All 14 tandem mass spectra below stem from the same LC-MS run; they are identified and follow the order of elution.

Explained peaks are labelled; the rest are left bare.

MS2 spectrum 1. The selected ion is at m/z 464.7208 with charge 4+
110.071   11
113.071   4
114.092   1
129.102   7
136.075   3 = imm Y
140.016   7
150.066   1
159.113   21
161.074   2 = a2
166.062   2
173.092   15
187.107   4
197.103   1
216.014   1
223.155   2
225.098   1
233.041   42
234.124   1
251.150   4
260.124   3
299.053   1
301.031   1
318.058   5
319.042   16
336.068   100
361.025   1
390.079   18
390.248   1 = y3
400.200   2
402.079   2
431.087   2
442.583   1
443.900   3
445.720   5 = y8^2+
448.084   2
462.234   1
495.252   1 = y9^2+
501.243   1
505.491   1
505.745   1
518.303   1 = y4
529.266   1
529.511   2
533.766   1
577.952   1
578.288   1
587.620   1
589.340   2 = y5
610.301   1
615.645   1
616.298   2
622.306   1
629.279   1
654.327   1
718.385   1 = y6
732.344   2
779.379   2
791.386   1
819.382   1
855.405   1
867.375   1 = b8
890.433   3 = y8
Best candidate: GMGQKDSYVGDEAQSKR
Confidence: 0.90
Modified residues: none
Elemental formula: C75H122N24O29S
Monoisotopic mass: 1854.8530 Da
Order taken from the database: G1-Y8, G10-D11, S15-R17

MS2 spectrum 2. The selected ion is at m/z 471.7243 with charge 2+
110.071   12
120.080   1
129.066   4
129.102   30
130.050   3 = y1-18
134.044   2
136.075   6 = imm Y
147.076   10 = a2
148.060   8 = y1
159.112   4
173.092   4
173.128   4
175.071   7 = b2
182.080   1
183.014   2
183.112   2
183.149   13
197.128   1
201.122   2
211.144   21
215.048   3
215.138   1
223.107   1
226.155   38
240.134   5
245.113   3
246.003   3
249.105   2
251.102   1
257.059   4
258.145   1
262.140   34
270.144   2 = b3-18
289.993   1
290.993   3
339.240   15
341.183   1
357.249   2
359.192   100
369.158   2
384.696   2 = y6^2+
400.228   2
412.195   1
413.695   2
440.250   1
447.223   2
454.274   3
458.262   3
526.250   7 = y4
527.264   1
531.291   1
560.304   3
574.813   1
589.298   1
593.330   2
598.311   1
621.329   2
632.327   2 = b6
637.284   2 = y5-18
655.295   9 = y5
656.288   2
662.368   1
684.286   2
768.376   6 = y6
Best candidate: SSLEKSYE
Confidence: 0.99
Modified residues: none
Elemental formula: C40H63N9O17
Monoisotopic mass: 941.4342 Da
Order taken from the database: K5-S6

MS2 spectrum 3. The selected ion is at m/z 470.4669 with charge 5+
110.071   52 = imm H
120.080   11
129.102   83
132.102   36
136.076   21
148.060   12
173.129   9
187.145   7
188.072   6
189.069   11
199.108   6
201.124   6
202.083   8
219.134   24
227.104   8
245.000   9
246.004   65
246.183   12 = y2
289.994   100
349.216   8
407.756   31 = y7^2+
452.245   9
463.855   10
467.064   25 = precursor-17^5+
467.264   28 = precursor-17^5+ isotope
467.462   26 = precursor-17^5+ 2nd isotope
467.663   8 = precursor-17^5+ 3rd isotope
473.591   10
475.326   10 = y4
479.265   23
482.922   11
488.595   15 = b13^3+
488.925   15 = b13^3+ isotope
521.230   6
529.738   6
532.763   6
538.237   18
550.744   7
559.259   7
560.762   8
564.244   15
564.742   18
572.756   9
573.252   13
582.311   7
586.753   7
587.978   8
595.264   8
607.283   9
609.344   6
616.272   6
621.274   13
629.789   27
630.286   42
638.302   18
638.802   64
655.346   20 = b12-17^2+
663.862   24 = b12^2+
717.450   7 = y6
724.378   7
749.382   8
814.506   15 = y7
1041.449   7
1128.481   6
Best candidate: KNSQKIDRLDGAHAPELTKKV
Confidence: 0.90
Modified residues: none
Elemental formula: C101H174N32O32
Monoisotopic mass: 2347.2972 Da
From protein: Glutaredoxin-3 (GLRX3, O76003)
Order taken from the database: K1-A12, E16-L17, T18-K19, K20-V21

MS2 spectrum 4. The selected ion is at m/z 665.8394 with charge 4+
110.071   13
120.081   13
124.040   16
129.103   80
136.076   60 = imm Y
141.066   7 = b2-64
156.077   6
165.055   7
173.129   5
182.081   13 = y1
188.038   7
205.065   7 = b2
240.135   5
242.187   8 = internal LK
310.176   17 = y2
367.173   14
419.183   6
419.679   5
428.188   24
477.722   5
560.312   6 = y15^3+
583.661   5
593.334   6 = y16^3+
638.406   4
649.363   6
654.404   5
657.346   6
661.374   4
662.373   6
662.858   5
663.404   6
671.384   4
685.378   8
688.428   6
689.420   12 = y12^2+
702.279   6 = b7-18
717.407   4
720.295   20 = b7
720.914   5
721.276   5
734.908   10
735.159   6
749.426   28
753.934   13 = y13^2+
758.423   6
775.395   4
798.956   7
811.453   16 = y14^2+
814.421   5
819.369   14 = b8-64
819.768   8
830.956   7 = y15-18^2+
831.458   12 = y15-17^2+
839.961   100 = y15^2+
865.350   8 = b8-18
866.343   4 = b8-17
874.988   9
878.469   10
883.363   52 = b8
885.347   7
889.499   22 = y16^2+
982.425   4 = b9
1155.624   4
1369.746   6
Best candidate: GM[Oxidation]GQKDSYVGDEAQSKRGILTLKY
Confidence: 0.90
Modified residues: oxidation on M2
Elemental formula: C114H186N32O39S
Monoisotopic mass: 2659.3276 Da
Order taken from the database: G1-M2, G3-S7, A13-L22

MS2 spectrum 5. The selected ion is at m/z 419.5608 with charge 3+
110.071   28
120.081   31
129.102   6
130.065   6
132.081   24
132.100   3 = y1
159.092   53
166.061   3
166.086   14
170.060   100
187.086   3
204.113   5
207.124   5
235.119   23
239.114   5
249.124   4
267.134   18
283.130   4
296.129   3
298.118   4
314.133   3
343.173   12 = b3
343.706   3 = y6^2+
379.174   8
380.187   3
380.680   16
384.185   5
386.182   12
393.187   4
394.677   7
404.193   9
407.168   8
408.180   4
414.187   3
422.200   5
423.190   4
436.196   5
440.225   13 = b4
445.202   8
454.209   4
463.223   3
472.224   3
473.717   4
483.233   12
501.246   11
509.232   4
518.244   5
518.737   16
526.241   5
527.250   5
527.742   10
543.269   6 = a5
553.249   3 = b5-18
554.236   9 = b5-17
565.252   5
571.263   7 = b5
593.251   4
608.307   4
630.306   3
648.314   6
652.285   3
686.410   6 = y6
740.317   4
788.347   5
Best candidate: RGEPMPSELKL
Confidence: 0.90
Modified residues: none
Elemental formula: C54H93N15O17S
Monoisotopic mass: 1255.6595 Da
From protein: Glyoxylate reductase/hydroxypyruvate reductase (GRHPR, Q9UBQ7)
Order taken from the database: R1-E3, P6-K10

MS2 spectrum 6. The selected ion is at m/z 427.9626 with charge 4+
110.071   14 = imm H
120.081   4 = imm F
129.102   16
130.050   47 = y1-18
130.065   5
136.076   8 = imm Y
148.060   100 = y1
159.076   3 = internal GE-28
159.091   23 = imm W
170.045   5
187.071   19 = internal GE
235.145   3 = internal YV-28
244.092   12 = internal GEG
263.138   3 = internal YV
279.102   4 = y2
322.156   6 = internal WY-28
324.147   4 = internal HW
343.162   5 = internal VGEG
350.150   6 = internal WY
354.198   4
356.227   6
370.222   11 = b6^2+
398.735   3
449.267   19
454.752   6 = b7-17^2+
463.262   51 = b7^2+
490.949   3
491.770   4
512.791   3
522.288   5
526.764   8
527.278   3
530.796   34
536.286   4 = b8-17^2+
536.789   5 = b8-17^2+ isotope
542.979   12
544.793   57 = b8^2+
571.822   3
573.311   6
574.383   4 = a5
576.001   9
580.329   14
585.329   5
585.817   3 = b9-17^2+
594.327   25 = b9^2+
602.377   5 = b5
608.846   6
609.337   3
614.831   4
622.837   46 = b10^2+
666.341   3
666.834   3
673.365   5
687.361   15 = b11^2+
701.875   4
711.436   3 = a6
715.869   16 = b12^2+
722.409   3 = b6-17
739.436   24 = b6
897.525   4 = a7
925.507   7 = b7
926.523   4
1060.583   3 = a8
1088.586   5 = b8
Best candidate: KRAFVHWYVGEGME
Confidence: 0.99
Modified residues: none
Elemental formula: C79H113N21O20S
Monoisotopic mass: 1707.8191 Da
Order taken from the database: K1-V5

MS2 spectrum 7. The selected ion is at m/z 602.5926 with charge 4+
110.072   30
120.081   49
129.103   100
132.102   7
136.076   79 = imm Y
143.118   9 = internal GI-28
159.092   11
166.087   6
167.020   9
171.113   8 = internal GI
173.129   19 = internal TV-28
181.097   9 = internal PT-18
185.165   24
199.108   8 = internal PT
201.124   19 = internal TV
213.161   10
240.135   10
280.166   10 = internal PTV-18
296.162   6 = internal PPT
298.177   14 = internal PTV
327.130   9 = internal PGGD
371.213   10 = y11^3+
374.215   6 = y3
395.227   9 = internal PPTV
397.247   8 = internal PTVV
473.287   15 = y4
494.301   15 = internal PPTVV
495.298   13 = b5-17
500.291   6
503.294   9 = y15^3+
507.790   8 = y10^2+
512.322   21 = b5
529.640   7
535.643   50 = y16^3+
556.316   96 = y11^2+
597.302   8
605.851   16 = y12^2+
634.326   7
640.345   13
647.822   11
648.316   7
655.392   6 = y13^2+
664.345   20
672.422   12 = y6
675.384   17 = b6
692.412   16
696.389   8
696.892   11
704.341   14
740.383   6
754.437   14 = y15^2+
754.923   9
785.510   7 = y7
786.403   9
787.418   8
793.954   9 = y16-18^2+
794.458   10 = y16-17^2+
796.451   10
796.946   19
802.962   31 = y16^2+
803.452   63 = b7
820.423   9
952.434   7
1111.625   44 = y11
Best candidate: KVGINYQPPTVVPGGDLAKVQRA
Confidence: 0.99
Modified residues: none
Elemental formula: C108H179N31O31
Monoisotopic mass: 2406.3383 Da
Order taken from the database: K1-N5, P9-T10, G14-D16, A18-K19, Q21-A23

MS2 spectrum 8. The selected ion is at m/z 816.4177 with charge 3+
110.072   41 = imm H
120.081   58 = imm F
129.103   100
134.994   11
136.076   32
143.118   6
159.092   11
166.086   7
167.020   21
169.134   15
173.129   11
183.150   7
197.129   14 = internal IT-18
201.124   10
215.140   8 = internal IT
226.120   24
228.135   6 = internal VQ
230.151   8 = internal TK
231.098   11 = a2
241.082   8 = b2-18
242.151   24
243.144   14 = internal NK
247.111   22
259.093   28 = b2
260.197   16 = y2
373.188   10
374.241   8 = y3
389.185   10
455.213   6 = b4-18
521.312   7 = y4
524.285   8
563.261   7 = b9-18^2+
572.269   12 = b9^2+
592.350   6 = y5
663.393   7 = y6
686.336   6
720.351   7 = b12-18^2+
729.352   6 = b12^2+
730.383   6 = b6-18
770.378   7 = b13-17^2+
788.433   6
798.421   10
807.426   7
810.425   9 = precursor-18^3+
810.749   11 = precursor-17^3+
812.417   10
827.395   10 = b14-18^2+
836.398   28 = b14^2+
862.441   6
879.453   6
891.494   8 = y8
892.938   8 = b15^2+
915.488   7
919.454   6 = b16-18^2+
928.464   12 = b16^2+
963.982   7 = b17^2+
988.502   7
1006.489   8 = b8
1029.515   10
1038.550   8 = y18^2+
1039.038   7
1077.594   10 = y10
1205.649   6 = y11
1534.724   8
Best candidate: EEITKFEEHVQSVDIAAFNKI
Confidence: 0.99
Modified residues: none
Elemental formula: C110H171N27O36
Monoisotopic mass: 2446.2380 Da
From protein: Elongation factor 1-delta (EEF1D, P29692)
Order taken from the database: T4-E8, K20-I21

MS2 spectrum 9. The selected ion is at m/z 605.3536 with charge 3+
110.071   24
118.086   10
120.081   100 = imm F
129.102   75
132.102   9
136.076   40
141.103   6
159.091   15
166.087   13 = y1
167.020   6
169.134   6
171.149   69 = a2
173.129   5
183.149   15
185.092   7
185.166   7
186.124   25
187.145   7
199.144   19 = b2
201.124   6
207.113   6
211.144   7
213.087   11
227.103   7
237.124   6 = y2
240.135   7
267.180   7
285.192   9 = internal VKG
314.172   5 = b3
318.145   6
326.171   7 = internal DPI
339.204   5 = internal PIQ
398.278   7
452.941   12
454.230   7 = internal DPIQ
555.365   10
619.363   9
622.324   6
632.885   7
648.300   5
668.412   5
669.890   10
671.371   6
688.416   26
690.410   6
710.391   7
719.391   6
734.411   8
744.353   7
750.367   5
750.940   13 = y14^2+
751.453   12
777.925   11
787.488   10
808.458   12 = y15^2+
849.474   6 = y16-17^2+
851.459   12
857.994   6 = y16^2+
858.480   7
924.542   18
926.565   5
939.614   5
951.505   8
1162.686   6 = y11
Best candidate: VVDPIQSVKGKVVIDAF
Confidence: 0.90
Modified residues: none
Elemental formula: C84H140N20O24
Monoisotopic mass: 1813.0349 Da
From protein: 26S proteasome non-ATPase regulatory subunit 14 (PSMD14, O00487)
Order taken from the database: P4-Q6, S7-D15

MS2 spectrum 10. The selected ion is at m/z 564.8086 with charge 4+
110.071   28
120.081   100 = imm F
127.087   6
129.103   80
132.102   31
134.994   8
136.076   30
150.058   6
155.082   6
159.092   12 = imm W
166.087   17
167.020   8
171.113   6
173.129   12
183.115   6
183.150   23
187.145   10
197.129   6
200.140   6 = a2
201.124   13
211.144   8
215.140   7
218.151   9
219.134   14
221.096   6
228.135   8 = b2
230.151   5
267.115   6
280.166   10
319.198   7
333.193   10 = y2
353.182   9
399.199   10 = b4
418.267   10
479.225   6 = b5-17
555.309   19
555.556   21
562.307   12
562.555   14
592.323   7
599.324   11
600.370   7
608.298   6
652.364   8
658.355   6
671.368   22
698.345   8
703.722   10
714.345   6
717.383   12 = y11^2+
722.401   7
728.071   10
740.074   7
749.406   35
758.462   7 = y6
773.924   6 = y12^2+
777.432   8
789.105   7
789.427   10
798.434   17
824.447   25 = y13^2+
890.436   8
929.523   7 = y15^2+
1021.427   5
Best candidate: INGNPITIFQERDPSKIKW
Confidence: 0.90
Modified residues: none
Elemental formula: C103H162N28O29
Monoisotopic mass: 2255.2063 Da
From protein: Glyceraldehyde-3-phosphate dehydrogenase (GAPDH, P04406)
Order taken from the database: I1-N2, G3-N4, P5-I6, F9-D13, P14-I17, K18-W19

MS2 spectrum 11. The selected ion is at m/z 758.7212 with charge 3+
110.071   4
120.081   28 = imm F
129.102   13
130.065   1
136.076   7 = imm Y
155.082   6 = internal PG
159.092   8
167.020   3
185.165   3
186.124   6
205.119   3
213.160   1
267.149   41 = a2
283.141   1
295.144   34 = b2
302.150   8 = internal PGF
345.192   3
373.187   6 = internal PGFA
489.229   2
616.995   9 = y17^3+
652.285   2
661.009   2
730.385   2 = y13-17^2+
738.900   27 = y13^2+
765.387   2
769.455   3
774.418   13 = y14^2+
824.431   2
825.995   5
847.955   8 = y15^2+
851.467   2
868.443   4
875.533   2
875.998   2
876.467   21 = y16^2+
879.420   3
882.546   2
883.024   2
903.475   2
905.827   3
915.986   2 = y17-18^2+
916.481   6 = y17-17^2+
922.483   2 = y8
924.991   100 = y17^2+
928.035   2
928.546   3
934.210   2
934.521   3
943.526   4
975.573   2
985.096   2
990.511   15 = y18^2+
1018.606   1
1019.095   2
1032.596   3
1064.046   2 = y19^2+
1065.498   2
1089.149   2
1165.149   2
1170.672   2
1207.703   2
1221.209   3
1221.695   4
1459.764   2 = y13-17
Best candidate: FFMPGFAPLTSRGSQQYRAL
Confidence: 0.90
Modified residues: none
Elemental formula: C105H156N28O27S
Monoisotopic mass: 2273.1415 Da
Order taken from the database: P8-R12, G13-L20

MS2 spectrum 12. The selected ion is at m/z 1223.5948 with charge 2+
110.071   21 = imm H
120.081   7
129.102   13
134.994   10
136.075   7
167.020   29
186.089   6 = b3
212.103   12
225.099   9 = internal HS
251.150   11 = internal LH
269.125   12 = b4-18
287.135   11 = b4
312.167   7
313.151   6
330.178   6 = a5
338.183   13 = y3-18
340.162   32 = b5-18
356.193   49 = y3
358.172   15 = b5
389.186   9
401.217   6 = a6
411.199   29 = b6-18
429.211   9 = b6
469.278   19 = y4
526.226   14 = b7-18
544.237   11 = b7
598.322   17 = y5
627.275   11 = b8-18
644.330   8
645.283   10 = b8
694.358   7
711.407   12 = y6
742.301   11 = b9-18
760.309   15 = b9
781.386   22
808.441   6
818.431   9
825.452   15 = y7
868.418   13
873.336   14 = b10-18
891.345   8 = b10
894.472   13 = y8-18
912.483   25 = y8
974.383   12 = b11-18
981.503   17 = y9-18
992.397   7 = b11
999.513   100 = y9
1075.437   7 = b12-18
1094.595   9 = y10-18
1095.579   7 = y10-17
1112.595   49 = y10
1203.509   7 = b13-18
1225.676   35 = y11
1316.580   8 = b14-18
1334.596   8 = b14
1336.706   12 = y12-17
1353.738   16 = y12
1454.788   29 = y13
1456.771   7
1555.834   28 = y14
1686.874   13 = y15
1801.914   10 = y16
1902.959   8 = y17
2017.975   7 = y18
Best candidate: GAGTAADTDMTTQLISSNLELHSL
Confidence: 0.99
Modified residues: none
Elemental formula: C101H168N28O40S
Monoisotopic mass: 2445.1693 Da
From protein: Proteasome subunit beta type-7 (PSMB7, Q99436)
Order taken from the database: G1-G3, H22-L24

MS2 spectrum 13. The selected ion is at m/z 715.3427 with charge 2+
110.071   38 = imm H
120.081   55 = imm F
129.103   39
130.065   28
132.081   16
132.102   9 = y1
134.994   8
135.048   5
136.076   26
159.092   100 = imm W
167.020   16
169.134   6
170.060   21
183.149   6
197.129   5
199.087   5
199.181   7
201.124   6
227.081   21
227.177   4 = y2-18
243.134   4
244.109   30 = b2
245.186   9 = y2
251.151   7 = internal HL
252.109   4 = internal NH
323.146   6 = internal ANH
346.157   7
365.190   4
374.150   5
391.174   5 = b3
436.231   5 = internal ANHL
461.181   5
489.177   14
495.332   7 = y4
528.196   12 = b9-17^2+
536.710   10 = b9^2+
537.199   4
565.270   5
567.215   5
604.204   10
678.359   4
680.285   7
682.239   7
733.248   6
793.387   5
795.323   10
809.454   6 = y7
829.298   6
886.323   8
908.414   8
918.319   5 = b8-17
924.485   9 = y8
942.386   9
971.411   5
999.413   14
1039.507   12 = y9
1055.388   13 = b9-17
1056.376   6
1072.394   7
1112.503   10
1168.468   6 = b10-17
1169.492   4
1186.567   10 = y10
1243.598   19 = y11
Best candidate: WGFDDEANHLLL
Confidence: 0.99
Modified residues: none
Elemental formula: C66H92N16O20
Monoisotopic mass: 1428.6674 Da
From protein: T-complex protein 1 subunit epsilon (CCT5, P48643)
Order taken from the database: E6-N8

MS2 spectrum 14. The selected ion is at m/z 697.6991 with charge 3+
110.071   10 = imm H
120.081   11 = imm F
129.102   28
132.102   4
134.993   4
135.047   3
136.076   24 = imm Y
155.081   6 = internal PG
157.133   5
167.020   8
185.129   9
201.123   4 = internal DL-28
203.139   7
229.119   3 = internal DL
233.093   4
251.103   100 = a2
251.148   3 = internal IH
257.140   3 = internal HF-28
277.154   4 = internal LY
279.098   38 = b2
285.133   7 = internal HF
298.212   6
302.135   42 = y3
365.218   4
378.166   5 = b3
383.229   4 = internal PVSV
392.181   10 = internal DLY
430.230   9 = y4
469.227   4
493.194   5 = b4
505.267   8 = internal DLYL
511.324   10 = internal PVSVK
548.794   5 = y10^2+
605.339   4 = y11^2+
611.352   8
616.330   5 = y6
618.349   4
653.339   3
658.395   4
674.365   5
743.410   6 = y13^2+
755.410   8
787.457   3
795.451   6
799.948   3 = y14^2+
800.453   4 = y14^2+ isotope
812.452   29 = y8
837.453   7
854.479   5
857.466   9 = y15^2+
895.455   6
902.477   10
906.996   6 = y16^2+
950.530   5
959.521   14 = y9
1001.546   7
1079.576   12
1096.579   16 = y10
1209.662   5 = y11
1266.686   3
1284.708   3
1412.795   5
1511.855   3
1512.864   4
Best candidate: DYVDLYLIHFPVSVKPGE
Confidence: 0.99
Modified residues: none
Elemental formula: C100H147N21O28
Monoisotopic mass: 2090.0724 Da
Order taken from the database: D1-Y2, Y6-L7, P11-V12, S13-V14, P16-E18

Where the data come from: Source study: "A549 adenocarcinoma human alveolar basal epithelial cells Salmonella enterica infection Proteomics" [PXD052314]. Species listed for the study: Escherichia coli and Homo sapiens. Recorded for this sample: strain: A549; material: cells. No digest: the peptides were measured without adding a protease. Run on Orbitrap Exploris 480, fragmented with HCD.